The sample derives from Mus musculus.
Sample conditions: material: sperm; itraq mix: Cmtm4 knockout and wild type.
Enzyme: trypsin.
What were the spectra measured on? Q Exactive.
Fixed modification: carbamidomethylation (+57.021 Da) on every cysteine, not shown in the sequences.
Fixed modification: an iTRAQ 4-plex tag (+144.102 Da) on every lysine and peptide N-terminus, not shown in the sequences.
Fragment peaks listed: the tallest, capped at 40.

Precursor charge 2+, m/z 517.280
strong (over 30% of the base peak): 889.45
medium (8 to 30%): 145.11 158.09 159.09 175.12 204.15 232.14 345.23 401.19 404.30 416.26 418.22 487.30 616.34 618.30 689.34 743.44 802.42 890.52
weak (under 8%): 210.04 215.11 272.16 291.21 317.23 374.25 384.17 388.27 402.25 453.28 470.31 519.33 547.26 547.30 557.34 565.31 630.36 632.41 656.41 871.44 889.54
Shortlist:
* SLAAEWGR (confidence 0.99)
Monoisotopic mass: 1032.5474 Da | Cleavages seen: 7 of 7 | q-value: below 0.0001 | Organism: Mus musculus
Ions assigned:
145.11  cleaved tag
158.09  y1-17
159.09  imm W
175.12  y1
204.15  a1
215.11  y2-17
232.14  b1
317.23  a2
345.23  b2
388.27  a3
401.19  y3-17
416.26  b3
418.22  y3
487.30  b4
547.26  y4
616.34  b5
618.30  y5
689.34  y6
802.42  b6